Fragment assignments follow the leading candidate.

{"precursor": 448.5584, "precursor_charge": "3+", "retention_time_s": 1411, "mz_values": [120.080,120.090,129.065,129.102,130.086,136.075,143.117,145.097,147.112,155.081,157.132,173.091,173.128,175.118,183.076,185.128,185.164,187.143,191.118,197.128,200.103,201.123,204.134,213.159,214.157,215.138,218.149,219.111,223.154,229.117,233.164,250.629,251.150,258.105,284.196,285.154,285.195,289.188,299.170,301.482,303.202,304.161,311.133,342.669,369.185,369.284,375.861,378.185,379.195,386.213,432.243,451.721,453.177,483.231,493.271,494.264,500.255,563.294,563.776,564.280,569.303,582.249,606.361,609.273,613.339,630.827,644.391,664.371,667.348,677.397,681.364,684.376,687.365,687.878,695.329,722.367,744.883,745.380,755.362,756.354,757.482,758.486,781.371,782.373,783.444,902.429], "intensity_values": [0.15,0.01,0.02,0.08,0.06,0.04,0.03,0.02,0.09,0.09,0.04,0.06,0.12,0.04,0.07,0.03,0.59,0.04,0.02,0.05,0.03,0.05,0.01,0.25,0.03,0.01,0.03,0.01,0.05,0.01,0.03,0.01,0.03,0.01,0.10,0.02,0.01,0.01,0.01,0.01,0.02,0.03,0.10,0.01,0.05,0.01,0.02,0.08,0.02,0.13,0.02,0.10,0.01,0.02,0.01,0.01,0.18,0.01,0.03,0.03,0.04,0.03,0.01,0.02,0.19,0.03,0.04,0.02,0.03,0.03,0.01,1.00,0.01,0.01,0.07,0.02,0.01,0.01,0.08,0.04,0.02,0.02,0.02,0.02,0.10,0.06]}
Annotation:
ion	m/z
Imm-F	120.080
y1-H2O+	129.102
y1-NH3+	130.086
y1+	147.112
a2+	173.091
b2-H2O+	183.076
y5++	285.154
y3+	303.202
b3-H2O+	311.133
y6++	342.669
y7-H2O++	369.185
y7++	378.185
y4+	432.243
y8++	451.721
y10-H2O++	563.294
y10-NH3++	563.776
y10-NH3++ M+1	564.280
y5+	569.303
y7+	755.362
y8+	902.429
Sequences that fit:
1. EAQIFADHEGVK [almost certain, 99%]
PTMs: none
Calculated monoisotopic mass: 1342.6517 Da
Mass error: +1.2 ppm
Share of listed intensity explained: 22%
Cleavages seen: 7 of 11
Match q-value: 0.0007
From protein: Eukaryotic translation initiation factor 5B (iffb-1, G5EGT7)
Location: 898-909
Measured neutral mass: 1342.653 Da
Stretches of unproven order: E1-I4, G10-V11

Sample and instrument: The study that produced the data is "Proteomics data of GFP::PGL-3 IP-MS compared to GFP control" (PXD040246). Origin (species): Caenorhabditis elegans. Sample conditions: material: embryos; treatment: heat stress (26 °C); extract: GFP-Trap immunoprecipitation. Digested with trypsin. The fragmentation method was HCD, and the measurements were made on Orbitrap Exploris 480.